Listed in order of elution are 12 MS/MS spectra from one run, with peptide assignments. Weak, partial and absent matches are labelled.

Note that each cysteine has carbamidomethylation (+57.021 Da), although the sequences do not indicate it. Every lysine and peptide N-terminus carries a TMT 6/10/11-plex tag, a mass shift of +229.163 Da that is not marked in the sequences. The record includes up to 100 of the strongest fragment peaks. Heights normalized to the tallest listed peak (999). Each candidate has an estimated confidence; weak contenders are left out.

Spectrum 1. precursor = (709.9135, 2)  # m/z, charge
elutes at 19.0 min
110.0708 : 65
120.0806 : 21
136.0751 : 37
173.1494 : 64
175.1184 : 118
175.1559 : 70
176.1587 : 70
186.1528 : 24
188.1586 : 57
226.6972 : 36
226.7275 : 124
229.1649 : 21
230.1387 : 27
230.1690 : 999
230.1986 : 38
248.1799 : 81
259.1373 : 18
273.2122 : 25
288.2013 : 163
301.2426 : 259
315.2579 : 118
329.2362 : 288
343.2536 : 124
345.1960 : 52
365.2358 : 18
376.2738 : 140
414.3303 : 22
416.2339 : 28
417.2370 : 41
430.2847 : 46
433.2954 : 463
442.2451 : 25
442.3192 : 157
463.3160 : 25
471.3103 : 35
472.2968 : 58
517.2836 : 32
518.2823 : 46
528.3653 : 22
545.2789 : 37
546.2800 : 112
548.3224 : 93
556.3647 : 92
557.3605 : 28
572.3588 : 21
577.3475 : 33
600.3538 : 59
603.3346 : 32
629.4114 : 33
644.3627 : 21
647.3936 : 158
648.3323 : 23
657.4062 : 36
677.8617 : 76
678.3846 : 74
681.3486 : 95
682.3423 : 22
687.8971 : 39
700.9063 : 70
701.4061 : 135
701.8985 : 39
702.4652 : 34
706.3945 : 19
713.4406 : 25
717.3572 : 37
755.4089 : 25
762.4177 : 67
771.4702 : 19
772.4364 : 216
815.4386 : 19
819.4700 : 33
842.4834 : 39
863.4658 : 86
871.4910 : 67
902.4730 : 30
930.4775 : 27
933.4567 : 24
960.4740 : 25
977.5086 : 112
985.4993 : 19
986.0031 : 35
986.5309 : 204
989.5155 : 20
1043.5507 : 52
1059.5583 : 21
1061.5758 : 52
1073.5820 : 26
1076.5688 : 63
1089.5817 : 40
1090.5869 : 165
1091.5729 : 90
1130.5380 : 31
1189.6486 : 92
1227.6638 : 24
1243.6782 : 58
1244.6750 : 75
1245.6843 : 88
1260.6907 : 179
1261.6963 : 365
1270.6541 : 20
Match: IQELENSK
Certainty: probable
Lower-ranked matches: none close
Explained peaks: 230.1690 tag ion, 315.2579 a(1), 343.2536 b(1), 376.2738 y(1), 463.3160 y(2), 471.3103 b(2), 572.3588 a(3), 577.3475 y(3), 600.3538 b(3), 700.9063 precursor-18(2+), 701.4061 precursor-17(2+), 701.8985 precursor-17(2+)+i, 706.3945 y(4), 713.4406 b(4), 819.4700 y(5), 842.4834 b(5), 1043.5507 b(7), 1059.5583 y(7)-17, 1076.5688 y(7)

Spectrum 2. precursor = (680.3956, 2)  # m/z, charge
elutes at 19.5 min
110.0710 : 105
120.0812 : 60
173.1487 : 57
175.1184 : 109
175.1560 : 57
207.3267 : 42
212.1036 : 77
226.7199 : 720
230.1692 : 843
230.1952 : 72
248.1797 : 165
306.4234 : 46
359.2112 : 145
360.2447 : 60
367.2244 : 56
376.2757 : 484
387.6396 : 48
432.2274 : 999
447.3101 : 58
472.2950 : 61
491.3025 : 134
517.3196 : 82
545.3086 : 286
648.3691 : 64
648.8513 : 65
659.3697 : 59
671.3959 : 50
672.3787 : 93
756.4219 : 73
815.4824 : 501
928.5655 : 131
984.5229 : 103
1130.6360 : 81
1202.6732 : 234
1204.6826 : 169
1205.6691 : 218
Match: SDIPNIDK
Certainty: probable
Lower-ranked matches: none close
Explained peaks: 212.1036 int. PN, 230.1692 tag ion, 376.2757 y(1), 432.2274 b(2), 491.3025 y(2), 517.3196 a(3), 545.3086 b(3), 671.3959 precursor-18(2+), 815.4824 y(5), 928.5655 y(6), 984.5229 b(7)

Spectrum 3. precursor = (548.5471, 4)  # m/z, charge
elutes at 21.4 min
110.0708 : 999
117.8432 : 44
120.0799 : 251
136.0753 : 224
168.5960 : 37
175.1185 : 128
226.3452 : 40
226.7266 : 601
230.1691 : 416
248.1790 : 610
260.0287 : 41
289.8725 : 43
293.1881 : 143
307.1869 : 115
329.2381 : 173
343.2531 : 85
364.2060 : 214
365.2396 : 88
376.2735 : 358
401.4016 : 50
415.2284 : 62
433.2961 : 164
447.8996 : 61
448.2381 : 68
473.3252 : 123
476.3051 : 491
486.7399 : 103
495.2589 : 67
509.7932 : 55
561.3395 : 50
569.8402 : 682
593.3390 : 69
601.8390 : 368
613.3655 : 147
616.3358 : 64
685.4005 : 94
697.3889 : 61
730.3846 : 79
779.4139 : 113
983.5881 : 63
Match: VFHNFDPSLRPM(+15.99)EK
Certainty: probable
Lower-ranked matches: none close
Explained peaks: 110.0708 immonium H, 120.0799 immonium F, 230.1691 tag ion, 307.1869 b(3)(2+), 329.2381 b(1), 364.2060 b(4)(2+), 376.2735 y(1), 476.3051 b(2), 486.7399 b(6)-17(2+), 495.2589 b(6)(2+), 509.7932 y(6)(2+), 569.8402 y(8)-64(2+), 601.8390 y(8)(2+), 613.3655 b(3), 685.4005 y(4)-64

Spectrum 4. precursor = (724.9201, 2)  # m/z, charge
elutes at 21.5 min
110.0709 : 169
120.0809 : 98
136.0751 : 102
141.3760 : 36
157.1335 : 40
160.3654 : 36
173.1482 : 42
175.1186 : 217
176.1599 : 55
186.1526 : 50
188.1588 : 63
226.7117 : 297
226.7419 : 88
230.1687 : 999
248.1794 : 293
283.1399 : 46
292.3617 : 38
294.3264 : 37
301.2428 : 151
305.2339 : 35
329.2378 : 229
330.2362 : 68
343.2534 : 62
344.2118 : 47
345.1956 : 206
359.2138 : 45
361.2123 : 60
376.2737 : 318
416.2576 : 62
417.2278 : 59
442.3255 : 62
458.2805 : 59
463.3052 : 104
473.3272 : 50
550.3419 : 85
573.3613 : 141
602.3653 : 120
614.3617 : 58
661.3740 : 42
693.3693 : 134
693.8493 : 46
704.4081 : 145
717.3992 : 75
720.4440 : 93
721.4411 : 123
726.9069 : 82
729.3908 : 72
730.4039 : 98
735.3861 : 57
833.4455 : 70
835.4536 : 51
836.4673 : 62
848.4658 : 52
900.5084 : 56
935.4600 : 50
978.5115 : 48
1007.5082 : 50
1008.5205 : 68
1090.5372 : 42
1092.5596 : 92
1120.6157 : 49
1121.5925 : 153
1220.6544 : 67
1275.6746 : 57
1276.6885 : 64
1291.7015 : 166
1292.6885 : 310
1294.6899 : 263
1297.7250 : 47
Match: VLGDDGLSSK
Certainty: probable
Lower-ranked matches: none close
Explained peaks: 230.1687 tag ion, 301.2428 a(1), 329.2378 b(1), 330.2362 b(1)+i, 376.2737 y(1), 442.3255 b(2), 463.3052 y(2), 550.3419 y(3), 614.3617 b(4), 720.4440 y(5), 729.3908 b(5), 835.4536 y(6), 1007.5082 y(8), 1120.6157 y(9)

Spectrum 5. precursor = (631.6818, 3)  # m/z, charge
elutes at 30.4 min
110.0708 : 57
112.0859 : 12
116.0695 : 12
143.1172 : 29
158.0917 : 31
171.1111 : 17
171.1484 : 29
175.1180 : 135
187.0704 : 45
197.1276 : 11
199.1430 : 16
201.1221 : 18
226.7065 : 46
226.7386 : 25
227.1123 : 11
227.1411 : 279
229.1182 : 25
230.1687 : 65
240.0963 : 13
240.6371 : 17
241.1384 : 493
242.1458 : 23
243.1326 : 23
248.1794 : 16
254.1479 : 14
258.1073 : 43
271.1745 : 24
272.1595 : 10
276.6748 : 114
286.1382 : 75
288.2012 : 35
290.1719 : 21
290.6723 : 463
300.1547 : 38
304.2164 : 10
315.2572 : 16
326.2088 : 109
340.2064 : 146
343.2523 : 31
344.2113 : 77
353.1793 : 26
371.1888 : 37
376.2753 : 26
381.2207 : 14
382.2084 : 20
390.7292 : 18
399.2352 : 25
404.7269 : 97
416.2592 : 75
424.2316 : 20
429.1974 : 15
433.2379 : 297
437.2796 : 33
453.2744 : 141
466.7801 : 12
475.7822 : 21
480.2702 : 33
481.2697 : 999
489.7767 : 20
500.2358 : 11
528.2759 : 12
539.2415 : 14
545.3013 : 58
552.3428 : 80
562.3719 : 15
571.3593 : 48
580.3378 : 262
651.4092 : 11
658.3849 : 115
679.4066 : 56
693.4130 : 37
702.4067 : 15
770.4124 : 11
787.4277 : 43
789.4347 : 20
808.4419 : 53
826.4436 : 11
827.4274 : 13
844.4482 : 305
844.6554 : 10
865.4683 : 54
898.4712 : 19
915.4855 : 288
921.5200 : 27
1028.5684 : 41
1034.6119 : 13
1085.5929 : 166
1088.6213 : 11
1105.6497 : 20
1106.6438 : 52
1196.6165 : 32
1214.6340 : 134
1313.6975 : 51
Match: GSGDRNVIGREM(+15.99)K
Certainty: outside chance
Lower-ranked matches: none close
Explained peaks: 112.0859 immonium R-17, 230.1687 tag ion, 376.2753 y(1), 404.7269 y(4)(2+), 424.2316 y(5)-18(2+), 433.2379 y(5)(2+), 481.2697 y(6)-17(2+), 489.7767 y(6)(2+), 528.2759 b(4)-18, 808.4419 y(4), 865.4683 y(5), 898.4712 b(7)-17, 915.4855 b(7), 1028.5684 b(8), 1085.5929 b(9)

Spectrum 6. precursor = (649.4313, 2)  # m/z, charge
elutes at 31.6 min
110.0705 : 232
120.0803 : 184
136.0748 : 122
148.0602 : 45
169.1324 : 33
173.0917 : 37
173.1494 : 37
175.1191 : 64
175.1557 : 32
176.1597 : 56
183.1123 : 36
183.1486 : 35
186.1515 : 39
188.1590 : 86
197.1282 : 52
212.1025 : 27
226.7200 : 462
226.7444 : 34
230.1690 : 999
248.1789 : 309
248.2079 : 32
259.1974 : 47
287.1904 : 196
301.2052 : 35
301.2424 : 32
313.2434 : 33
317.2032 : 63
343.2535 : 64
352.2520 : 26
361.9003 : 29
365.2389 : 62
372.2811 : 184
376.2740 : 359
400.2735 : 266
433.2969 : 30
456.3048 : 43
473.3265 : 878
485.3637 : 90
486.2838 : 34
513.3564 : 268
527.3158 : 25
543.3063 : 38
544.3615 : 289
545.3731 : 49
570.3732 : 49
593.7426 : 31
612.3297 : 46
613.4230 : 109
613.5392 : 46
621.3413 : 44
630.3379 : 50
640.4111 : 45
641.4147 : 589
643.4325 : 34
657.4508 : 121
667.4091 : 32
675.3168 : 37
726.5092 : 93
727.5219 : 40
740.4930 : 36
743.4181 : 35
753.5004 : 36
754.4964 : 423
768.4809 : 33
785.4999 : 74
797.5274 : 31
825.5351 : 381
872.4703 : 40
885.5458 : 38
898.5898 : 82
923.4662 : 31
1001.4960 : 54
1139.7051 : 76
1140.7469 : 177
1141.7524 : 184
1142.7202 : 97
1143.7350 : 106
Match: unidentified

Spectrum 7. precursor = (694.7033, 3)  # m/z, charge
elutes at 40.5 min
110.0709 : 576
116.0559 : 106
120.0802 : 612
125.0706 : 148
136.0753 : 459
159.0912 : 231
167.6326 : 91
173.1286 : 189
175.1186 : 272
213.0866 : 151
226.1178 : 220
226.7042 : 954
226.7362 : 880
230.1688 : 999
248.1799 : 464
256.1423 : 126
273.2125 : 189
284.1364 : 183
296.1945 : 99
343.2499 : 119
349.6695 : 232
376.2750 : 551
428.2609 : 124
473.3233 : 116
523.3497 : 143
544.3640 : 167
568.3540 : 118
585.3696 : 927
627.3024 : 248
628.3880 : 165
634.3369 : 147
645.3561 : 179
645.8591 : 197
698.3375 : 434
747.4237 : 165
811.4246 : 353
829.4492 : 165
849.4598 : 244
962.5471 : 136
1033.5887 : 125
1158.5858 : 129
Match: SM(+15.99)YALISLEEDPSLLR
Certainty: probable
Lower-ranked matches: none close
Explained peaks: 136.0753 immonium Y, 175.1186 y(1), 230.1688 tag ion, 568.3540 y(5)-17, 585.3696 y(5), 627.3024 b(3), 634.3369 b(4)-64, 698.3375 b(4), 747.4237 b(5)-64, 811.4246 b(5), 829.4492 y(7), 1158.5858 y(10)

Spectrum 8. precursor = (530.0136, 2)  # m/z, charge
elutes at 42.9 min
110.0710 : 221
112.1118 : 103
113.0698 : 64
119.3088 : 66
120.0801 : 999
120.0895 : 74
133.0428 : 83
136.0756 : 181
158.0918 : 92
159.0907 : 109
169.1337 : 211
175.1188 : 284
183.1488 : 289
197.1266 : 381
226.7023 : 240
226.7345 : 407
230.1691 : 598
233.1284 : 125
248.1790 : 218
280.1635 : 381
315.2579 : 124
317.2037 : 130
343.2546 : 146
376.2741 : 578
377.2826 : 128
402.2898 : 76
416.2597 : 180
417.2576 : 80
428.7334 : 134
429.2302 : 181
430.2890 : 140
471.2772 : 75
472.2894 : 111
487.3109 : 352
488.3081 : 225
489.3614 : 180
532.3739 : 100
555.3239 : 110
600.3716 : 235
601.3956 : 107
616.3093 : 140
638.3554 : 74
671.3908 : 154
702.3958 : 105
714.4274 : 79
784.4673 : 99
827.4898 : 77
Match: unidentified

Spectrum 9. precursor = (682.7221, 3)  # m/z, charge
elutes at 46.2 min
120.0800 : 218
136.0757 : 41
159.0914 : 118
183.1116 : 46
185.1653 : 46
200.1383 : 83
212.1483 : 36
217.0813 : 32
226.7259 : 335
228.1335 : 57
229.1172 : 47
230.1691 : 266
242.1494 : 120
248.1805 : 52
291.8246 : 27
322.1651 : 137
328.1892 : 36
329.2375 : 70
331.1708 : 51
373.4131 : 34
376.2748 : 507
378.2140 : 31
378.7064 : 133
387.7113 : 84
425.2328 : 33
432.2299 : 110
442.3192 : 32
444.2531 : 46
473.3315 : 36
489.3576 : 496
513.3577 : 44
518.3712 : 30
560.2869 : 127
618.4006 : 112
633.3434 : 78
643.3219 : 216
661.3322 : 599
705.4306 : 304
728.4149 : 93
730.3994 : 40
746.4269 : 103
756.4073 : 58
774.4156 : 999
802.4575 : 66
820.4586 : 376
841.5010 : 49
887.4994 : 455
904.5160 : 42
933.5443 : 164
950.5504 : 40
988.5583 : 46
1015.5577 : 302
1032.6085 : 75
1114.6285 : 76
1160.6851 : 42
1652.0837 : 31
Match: no confident match
Several fragments fit a peptide of similar m/z: SDQTLIQVIDSEIK, charge 3, m/z 683.06; its peaks: 376.2748 y(1), 432.2299 b(2), 489.3576 y(2), 560.2869 b(3), 618.4006 y(3), 661.3322 b(4), 705.4306 y(4), 774.4156 b(5), 820.4586 y(5), 887.4994 b(6), 933.5443 y(6), 1015.5577 b(7), 1032.6085 y(7), 1114.6285 b(8), 1160.6851 y(8)

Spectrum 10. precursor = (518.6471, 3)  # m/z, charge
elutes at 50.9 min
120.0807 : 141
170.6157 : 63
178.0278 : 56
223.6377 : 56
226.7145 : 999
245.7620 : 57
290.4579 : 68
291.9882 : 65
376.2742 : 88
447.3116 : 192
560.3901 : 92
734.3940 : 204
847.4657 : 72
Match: EFIDLFIAK
Certainty: probable
Lower-ranked matches: none close
Explained peaks: 120.0807 immonium F, 376.2742 y(1), 447.3116 y(2), 560.3901 y(3), 734.3940 b(4), 847.4657 b(5)

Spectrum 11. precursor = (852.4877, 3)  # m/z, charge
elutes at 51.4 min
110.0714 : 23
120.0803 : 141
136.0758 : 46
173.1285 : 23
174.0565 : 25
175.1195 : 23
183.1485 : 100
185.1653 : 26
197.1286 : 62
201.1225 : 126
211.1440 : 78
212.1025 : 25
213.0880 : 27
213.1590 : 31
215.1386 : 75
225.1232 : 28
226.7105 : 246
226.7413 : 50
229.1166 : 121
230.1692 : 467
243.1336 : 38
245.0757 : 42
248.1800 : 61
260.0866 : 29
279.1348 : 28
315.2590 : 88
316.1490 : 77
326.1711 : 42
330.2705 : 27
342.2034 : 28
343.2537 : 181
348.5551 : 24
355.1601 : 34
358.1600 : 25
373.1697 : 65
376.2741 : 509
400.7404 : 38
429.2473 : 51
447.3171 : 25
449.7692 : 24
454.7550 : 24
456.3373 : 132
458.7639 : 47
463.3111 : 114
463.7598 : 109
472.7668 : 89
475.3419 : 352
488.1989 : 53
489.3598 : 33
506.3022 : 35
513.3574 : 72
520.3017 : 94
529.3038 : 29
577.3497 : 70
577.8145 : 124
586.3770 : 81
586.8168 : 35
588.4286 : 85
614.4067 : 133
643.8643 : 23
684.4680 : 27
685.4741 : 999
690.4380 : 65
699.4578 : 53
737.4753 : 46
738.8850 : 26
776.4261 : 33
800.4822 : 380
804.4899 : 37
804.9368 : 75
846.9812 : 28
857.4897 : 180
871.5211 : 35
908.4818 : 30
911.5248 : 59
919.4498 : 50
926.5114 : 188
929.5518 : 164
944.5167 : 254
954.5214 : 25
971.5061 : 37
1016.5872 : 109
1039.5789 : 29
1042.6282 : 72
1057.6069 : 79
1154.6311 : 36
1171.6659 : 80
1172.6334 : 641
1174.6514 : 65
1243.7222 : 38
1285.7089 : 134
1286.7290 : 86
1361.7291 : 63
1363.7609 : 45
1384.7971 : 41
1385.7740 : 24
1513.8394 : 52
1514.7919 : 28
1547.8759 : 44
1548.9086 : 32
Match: DMAIRQLNVLLSDHTSKR
Certainty: uncertain
Lower-ranked matches: none close
Explained peaks: 110.0714 immonium H, 175.1195 y(1), 230.1692 tag ion, 316.1490 int. LSD, 429.2473 y(5)(2+), 463.7598 b(6)-18(2+), 472.7668 b(6)(2+), 520.3017 b(7)-18(2+), 529.3038 b(7)(2+), 577.8145 b(8)-17(2+), 586.8168 y(8)(2+), 857.4897 y(5), 926.5114 b(6)-18, 944.5167 b(6), 954.5214 y(6)-18, 1039.5789 b(7)-18, 1057.6069 b(7), 1154.6311 b(8)-17, 1171.6659 b(8), 1172.6334 y(8), 1285.7089 y(9), 1286.7290 y(9)+i, 1384.7971 y(10)

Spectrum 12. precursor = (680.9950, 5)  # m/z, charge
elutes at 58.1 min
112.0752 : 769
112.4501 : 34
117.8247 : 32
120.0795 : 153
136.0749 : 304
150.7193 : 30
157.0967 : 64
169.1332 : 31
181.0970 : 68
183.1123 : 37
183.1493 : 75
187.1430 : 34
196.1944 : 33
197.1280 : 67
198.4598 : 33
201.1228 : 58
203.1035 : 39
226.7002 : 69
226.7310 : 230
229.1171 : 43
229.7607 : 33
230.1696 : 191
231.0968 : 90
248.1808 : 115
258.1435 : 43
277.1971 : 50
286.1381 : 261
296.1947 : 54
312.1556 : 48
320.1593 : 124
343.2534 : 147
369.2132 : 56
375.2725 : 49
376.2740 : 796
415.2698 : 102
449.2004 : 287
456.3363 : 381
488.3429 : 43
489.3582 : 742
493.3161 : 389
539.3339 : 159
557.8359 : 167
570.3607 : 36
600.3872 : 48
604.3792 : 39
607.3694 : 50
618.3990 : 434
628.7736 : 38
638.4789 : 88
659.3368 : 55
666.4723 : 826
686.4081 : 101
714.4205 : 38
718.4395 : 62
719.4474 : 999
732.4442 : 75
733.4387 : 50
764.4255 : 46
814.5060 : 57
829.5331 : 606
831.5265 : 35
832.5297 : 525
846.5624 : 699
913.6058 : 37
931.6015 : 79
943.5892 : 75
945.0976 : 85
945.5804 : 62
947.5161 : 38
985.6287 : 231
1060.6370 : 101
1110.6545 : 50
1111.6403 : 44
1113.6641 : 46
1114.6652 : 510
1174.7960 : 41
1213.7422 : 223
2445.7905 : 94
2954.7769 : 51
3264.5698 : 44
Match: none found

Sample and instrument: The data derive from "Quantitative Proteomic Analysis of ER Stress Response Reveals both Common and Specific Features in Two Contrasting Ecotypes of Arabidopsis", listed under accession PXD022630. The sample originates from Arabidopsis thaliana. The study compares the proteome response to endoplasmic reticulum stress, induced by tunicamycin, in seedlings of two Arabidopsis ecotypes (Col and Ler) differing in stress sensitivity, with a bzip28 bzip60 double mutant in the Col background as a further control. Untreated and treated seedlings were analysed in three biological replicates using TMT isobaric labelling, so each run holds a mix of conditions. Whole 9-day-old seedlings treated 12 h with 5 µg/mL tunicamycin or untreated; urea lysis, TCA precipitation, trypsin digestion, TMT labelling, high-pH reverse-phase fractionation, nanoLC-MS/MS on Q Exactive Plus. Protein digestion was performed with trypsin. The data were collected using HCD fragmentation.